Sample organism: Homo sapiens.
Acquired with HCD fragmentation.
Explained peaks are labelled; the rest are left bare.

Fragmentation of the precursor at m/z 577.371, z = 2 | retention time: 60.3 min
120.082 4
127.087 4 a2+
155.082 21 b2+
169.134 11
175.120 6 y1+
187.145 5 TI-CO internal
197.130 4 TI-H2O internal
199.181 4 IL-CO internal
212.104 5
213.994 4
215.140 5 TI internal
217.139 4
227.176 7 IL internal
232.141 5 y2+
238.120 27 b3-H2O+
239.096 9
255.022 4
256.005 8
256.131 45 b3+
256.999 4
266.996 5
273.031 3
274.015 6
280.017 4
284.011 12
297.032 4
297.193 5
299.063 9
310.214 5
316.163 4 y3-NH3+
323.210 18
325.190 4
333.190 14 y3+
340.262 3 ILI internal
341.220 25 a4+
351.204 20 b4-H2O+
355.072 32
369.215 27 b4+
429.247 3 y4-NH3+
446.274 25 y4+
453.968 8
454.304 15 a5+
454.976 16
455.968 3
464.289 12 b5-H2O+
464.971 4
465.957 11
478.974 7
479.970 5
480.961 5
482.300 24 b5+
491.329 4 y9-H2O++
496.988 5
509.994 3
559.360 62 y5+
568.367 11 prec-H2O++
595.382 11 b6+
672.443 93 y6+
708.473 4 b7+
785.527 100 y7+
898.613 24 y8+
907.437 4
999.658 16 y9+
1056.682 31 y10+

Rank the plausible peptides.
PGTILIILTGR - 99%

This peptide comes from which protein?
Large ribosomal subunit protein eL6 (RPL6, Q02878), residues 146 to 156.

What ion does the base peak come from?
m/z 785.527, ion y7+, the last 7 residues (LIILTGR), charge 1+.

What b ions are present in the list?
b2, b3, b4, b5, b6 and b7.

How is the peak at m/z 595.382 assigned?
The peak at m/z 595.382 is assigned to b6+, which represents the first 6 residues (PGTILI), charge 1+.